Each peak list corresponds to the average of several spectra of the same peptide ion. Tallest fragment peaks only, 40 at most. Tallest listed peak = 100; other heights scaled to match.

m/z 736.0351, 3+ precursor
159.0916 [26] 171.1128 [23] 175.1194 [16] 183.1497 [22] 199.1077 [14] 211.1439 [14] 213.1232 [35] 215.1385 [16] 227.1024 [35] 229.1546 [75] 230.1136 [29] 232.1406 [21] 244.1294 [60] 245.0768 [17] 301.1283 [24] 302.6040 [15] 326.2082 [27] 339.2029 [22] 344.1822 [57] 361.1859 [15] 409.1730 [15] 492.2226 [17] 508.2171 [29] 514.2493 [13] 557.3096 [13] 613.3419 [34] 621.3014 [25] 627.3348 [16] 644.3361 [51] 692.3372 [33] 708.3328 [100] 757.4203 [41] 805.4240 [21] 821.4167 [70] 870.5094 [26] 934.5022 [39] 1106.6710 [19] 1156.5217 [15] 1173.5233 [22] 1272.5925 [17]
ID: GLVDEINTSDEVILSLM[Oxidation]EGR, almost certain, 99%
Calculated mass: 2205.0835 Da | Intensity explained: 46% | Cleavages seen: 12 of 19 | Species: Escherichia coli | Order not fixed by the main ion series: G1-L2, V3-E5, N7-E11
Identified fragments: b2 = 171.11 | y1 = 175.12 | y2 = 232.14 | y3 = 361.19 | y4 = 508.22 | b5 = 514.25 | y5-CH4SO = 557.31 | y5 = 621.30 | b6 = 627.33 | y6-CH4SO = 644.34 | y6 = 708.33 | y7-CH4SO = 757.42 | y7 = 821.42 | y8-CH4SO = 870.51 | y8 = 934.50 | b11 = 1173.52 | b12 = 1272.59

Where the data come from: The analysed material came from Escherichia coli. Fragmentation | HCD.